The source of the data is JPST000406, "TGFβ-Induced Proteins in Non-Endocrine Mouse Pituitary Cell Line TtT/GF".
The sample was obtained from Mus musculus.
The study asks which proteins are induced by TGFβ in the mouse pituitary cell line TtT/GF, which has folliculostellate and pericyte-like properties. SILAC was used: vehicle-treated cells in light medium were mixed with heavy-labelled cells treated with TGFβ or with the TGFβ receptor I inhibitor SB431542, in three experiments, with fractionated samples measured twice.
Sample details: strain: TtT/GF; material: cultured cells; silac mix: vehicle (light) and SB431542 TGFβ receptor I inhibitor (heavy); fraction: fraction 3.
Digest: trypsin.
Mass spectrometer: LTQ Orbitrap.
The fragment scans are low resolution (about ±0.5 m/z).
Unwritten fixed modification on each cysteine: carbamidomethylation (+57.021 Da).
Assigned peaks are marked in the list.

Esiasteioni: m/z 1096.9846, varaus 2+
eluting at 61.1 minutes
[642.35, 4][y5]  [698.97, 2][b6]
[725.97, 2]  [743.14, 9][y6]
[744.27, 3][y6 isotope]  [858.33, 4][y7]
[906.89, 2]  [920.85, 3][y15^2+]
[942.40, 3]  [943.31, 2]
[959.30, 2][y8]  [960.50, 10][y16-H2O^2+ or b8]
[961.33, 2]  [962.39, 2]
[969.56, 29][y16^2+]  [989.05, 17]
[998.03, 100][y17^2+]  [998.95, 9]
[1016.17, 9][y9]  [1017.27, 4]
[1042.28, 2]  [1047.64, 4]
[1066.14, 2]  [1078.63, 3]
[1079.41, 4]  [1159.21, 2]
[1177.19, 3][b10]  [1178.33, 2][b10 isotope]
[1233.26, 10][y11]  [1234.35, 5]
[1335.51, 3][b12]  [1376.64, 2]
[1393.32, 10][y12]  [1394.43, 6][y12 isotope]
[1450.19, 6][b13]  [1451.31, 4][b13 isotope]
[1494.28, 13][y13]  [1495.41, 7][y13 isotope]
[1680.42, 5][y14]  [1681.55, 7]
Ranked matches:
- VVGPCWTCGCGTDTNFEVK[+6.0201] (confidence 0.99)
Mods: a heavy SILAC label on K19
Monoisotopic mass: 2191.9432 Da
Error: +5.2 ppm
Backbone bonds with an ion: 12 of 18
Protein match: Phospholipid scramblase 3 (Plscr3, Q9JIZ9)
Position in protein: 208-226
Residues the ladder does not order: G9-C10, N15-K19